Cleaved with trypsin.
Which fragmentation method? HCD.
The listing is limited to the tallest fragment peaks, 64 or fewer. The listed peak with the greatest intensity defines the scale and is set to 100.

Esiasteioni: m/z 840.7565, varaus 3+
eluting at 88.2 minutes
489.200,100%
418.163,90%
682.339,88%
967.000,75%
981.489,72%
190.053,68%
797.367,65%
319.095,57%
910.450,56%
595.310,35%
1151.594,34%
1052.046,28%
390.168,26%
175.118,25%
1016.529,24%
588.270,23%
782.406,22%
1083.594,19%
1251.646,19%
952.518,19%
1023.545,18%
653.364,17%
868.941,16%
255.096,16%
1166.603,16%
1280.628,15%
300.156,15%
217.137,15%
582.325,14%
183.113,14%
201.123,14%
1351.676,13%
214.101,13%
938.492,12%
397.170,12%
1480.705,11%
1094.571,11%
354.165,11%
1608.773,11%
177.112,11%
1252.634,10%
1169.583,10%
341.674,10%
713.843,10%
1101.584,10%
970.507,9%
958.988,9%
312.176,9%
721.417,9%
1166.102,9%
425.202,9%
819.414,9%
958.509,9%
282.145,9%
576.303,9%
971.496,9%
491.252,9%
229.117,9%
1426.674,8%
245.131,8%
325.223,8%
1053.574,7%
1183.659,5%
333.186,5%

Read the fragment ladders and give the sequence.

The neutral mass is 2519.248 Da for the 3+ precursor at m/z 840.7565.

Reading the y ions from the C-terminus, with water plus a proton (19.018) as the start:
y1 175.118: +156.100 = R
y2 312.176: +137.058 = H
y4 595.310: +283.134 = maybe P + W; order not shown
y5 682.339: +87.029 = S
y6 797.367: +115.028 = D
y7 910.450: +113.083 = L/I
y8 981.489: +71.039 = A
y9 1094.571: +113.082 = L/I
y10 1151.594: +57.023 = G
y11 1280.628: +129.034 = E
y12 1351.676: +71.048 = A
y13 1480.705: +129.029 = E
y14 1608.773: +128.068 = Q
Intact peptide (MH+) less the final y ion: 911.48 = a gap, not read here

The b ions, taken from the N-terminus, build up from a proton (1.007):
b1 190.053: +189.046 = M(+15.99) with the terminal +42.01
b2 319.095: +129.042 = E
b3 418.163: +99.068 = V
b4 489.200: +71.037 = A
b5 588.270: +99.070 = V
b? 1169.583: +581.313 = a gap, not read here
b? 1426.674: +257.091 = maybe C(+57.02) + P, or E + Q; order not shown

Given the precursor mass, the b ion at 588.270 and the y ion at 1608.773 break bonds that are 324.22 apart: a gap, not read here

That gives [+42.0106]-M[+15.9949]EVAV<324.22>QEAEGLALDS<283.134>HR; these steps do not settle the rest. Each L may be isoleucine.

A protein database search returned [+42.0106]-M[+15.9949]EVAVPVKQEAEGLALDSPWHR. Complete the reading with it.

The gap of 324.22 is PVK, calculated 324.216.
The gap of 283.134 is PW, calculated 283.132.
Peptide mass: 2519.248 Da (calculated).

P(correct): 0.99
Ion assignments:
y1+	175.118
b1+	190.053
int(EV-CO)	201.123
int(EV)	229.117
b2-CH4SO+	255.096
int(EVA-H2O)	282.145
int(EVA)	300.156
y2+	312.176
b2+	319.095
int(PVK)	325.223
y5++	341.674
b3-CH4SO+	354.165
a3+	390.168
b3+	418.163
b4-CH4SO+	425.202
b4+	489.200
y8++	491.252
y10++	576.303
int(PVKQE)	582.325
b5+	588.270
y4+	595.310
int(PVKQEA)	653.364
y5+	682.339
b13++	713.843
y6+	797.367
y15++	868.941
y7+	910.450
y17++	967.000
y8+	981.489
y18++	1016.529
y19++	1052.046
y9+	1094.571
y20++	1101.584
y10+	1151.594
y21++	1166.102
y21++ 13C	1166.603
b10+	1169.583
y11+	1280.628
y12+	1351.676
b13+	1426.674
y13+	1480.705
y14+	1608.773